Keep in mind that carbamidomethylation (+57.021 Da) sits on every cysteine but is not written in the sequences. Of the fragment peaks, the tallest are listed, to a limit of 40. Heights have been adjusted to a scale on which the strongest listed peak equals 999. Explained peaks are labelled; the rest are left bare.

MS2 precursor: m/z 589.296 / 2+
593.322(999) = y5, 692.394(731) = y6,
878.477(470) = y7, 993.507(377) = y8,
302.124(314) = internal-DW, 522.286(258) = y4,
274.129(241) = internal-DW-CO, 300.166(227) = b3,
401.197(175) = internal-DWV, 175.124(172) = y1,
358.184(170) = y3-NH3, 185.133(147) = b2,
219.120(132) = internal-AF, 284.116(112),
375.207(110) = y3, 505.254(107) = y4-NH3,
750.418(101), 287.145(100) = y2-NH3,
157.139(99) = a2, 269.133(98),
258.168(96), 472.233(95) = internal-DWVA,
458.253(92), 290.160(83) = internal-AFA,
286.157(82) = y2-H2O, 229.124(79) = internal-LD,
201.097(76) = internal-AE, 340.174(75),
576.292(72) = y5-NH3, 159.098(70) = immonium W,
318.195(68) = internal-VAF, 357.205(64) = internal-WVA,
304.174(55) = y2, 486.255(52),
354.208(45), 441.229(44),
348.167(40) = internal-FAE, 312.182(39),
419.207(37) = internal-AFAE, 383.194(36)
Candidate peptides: {"ALDWVAFAER": "99%"}
Intensity explained: 88%
Backbone bonds with an ion: 8 of 9

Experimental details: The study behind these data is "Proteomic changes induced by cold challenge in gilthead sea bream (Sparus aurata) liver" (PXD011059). Source organism: Sparus aurata. Sample details: material: liver (pool of three fish); time: t1 (end of 4-week cooling to 11 °C); medium: experimental feed formulation; setting: recirculating aquaculture system tanks; extract: urea/thiourea/CHAPS protein extract, filter-aided tryptic digest. The enzyme used for digestion was trypsin. The mass spectrometer used for acquisition was Q-Tof Ultima.